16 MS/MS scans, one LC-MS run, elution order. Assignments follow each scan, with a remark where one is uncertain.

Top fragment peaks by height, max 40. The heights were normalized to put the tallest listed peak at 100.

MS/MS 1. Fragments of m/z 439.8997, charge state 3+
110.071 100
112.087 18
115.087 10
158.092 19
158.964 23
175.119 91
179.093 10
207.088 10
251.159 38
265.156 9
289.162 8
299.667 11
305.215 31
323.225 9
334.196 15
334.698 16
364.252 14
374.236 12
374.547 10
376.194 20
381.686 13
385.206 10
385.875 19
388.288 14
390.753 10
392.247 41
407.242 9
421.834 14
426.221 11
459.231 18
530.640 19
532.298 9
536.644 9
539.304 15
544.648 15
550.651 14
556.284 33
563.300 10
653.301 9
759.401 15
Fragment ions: none
Plausible peptides: not identified
Observed mass: 1316.677 Da

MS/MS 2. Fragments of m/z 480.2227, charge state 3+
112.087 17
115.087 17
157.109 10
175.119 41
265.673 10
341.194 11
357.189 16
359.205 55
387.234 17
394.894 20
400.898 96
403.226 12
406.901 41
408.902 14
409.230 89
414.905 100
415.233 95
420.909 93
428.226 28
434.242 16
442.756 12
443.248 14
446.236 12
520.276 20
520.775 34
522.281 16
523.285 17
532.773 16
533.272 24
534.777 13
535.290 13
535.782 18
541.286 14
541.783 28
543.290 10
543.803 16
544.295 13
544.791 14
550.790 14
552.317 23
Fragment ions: none
Plausible peptides: none found
Observed mass: 1437.646 Da

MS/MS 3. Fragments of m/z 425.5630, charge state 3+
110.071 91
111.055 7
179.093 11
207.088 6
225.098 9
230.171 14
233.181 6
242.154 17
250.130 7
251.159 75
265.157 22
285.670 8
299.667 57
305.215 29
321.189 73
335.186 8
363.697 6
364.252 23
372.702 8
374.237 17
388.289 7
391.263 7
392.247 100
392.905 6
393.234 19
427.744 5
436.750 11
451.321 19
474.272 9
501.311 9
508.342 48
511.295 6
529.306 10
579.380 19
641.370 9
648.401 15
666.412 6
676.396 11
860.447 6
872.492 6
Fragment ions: none
Plausible peptides: no confident match
Observed mass: 1273.667 Da

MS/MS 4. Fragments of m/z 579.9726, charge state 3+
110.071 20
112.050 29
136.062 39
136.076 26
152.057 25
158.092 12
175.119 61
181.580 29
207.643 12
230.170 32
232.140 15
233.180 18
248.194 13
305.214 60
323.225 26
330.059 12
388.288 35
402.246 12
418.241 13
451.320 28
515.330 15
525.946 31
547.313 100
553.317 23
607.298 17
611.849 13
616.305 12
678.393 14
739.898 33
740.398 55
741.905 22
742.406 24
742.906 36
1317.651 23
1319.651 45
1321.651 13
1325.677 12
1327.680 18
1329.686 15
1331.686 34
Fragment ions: none
Plausible peptides: none found
Observed mass: 1736.896 Da

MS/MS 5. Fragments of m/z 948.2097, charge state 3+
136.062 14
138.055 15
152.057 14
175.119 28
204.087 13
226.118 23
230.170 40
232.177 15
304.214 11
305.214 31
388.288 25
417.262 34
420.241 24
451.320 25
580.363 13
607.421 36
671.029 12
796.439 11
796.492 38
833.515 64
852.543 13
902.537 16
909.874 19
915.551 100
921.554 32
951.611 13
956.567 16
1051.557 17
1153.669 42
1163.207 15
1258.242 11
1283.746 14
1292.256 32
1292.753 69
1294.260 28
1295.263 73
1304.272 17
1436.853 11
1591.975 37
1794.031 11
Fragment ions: none
Plausible peptides: unassigned
Observed mass: 2841.607 Da

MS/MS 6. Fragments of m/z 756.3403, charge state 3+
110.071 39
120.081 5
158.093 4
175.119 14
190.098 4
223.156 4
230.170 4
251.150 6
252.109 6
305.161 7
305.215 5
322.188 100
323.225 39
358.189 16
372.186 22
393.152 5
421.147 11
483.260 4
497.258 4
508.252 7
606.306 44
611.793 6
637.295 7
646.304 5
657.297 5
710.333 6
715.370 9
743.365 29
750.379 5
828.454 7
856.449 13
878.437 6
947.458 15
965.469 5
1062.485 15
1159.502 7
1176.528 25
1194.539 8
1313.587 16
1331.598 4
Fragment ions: none
Plausible peptides: no confident match
Observed mass: 2265.999 Da

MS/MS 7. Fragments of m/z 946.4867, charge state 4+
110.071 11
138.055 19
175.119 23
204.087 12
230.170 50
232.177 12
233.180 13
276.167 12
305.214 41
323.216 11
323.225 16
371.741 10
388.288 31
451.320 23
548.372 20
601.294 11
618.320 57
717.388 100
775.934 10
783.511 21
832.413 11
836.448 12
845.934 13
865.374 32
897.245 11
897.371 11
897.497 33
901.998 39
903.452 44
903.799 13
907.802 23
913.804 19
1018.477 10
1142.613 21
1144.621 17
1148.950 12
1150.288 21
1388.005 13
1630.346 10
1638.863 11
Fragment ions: none
Plausible peptides: no confident match
Observed mass: 3781.918 Da

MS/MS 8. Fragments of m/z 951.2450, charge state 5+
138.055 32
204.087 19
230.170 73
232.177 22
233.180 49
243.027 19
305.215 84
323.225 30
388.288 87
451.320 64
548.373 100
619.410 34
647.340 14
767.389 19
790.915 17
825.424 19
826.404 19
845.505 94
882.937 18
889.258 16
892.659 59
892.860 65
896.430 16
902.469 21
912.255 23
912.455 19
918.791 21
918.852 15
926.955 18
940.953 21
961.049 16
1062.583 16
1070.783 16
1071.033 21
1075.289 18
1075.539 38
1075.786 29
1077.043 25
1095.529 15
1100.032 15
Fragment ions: none
Plausible peptides: unknown
Observed mass: 4751.189 Da

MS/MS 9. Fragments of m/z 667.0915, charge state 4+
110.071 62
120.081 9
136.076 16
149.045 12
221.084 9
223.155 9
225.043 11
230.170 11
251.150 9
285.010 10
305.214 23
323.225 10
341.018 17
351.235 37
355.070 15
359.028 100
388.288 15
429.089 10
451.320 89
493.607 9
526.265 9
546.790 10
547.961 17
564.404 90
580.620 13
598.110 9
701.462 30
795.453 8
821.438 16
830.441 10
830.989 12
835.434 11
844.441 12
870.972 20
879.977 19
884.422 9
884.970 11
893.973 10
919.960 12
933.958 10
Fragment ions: none
Plausible peptides: no reliable match
Observed mass: 2664.337 Da

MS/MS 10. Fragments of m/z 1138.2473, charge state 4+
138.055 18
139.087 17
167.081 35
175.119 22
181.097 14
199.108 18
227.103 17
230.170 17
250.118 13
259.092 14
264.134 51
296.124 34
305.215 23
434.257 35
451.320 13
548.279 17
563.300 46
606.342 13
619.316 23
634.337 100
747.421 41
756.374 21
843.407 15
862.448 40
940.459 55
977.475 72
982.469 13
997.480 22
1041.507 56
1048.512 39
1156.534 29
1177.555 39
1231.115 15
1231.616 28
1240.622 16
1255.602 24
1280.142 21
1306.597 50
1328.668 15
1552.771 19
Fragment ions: none
Plausible peptides: no peptide assigned
Observed mass: 4548.960 Da

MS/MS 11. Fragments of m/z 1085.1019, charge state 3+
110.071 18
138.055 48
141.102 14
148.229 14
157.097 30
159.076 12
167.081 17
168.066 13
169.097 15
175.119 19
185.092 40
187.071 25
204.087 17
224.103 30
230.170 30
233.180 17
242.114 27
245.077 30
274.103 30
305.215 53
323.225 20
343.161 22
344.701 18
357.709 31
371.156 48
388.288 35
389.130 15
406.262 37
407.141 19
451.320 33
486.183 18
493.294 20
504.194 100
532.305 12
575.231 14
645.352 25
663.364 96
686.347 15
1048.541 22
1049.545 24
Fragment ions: none
Plausible peptides: unassigned
Observed mass: 3252.284 Da

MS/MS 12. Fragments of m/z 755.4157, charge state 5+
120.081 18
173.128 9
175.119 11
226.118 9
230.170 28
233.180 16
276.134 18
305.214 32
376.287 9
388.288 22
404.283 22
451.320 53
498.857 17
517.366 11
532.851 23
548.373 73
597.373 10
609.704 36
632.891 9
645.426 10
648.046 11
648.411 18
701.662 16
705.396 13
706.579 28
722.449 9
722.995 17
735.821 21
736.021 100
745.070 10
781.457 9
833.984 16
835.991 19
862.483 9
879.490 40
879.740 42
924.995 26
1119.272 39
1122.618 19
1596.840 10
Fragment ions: 305.214 -> tag ion, 376.287 -> a1, 404.283 -> b1, 451.320 -> y1, 548.373 -> y2, 645.426 -> y3
Plausible peptides: {"(tmtpro)-VTVETEDNRTLVVK(tmtpro)PEDVYAM(ox)NPPK(tmtpro)": 0.60}
Observed mass: 3772.042 Da

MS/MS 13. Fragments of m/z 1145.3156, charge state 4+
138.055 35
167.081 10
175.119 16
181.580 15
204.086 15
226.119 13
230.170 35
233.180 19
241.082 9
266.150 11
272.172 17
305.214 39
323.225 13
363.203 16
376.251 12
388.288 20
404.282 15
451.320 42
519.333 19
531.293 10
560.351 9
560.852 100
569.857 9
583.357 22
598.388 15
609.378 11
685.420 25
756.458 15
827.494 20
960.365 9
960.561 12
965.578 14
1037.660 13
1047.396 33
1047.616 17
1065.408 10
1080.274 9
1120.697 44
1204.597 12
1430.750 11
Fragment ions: none
Plausible peptides: unknown
Observed mass: 4577.233 Da

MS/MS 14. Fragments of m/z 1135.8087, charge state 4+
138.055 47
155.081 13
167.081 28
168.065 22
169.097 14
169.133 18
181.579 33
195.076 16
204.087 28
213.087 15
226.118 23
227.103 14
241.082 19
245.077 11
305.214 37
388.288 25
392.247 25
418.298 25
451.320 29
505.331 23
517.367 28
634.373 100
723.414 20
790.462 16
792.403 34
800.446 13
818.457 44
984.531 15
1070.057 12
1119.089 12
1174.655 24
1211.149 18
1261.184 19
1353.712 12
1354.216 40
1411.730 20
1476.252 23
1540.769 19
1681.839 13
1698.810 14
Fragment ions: none
Plausible peptides: unidentified
Observed mass: 4539.206 Da

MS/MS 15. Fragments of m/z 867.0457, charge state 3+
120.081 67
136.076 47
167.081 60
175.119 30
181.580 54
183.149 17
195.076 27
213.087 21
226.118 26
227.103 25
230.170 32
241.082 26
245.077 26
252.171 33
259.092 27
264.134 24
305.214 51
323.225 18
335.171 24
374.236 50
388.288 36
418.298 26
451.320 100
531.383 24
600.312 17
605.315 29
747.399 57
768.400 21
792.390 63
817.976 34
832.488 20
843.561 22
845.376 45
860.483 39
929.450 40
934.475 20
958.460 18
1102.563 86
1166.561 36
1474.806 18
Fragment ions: none
Plausible peptides: none found
Observed mass: 2598.115 Da

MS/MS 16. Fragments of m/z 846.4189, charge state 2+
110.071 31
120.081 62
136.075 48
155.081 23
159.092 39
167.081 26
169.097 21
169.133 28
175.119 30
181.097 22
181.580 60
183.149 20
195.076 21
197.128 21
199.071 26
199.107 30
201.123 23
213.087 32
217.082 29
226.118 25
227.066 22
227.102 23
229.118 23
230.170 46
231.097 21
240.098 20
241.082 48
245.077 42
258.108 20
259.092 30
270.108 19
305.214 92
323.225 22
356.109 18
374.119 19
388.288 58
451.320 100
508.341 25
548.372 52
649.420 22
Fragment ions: none
Plausible peptides: unidentified
Observed mass: 1690.823 Da

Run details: Organism of origin: Homo sapiens. Organoids were sonicated and digested with trypsin on S-Traps, then labelled in five TMTpro 16-plexes with a pooled reference channel. Peptides were split for high-pH reverse-phase fractionation (8 fractions) and Fe-NTA phosphopeptide enrichment (5 fractions), then analysed on an Orbitrap Fusion Lumos. Conditions of this sample: material: cortical organoids. The sample was digested using trypsin. For these measurements the instrument was Orbitrap Fusion Lumos and fragmentation was done by HCD.